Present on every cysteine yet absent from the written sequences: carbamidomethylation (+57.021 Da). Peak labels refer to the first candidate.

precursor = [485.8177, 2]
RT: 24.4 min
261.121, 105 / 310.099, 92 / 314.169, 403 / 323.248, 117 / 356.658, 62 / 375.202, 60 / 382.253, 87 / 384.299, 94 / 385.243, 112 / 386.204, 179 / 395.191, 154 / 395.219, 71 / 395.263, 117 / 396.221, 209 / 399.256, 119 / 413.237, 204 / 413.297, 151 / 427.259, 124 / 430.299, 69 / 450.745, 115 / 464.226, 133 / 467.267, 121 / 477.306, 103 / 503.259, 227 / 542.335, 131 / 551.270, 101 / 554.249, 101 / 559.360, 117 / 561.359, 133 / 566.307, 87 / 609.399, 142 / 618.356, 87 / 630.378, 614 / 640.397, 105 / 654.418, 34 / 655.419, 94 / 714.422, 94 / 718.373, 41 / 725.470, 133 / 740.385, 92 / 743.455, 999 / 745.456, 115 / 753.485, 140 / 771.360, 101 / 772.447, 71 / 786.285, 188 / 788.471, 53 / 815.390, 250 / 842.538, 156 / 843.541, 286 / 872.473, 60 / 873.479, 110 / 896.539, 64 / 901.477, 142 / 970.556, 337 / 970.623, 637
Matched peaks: 430.299 y(4); 630.378 y(6) +AE; 743.455 y(7) +I; 842.538 y(8) +V; 654.418 b(6); 753.485 b(7) +V; 725.470 y(7)-H2O; 323.248 b(3)-H2O; 395.263 b(4)-NH3; 477.306 parent-NH3++; 970.623 parent; 314.169 internal IAE; 413.237 internal VIAE
Putative IDs: {"KVIAELVAK": 0.99}
Chemical formula: C45H83N11O12
Theoretical neutral mass: 969.6223 Da
Precursor error: -1.5 ppm
Explained intensity: 41%
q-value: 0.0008
Order not fixed by the main ion series: A4-E5, A8-K9

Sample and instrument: Taxonomy: Caulobacter vibrioides NA1000. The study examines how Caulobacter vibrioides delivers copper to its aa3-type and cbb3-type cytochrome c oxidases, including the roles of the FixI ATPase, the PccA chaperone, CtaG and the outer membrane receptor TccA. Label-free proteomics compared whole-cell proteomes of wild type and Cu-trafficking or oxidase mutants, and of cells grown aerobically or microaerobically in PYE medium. Sample conditions: strain: NA1000; material: whole cells. Digestion was done with trypsin. MS used: timsTOF Pro.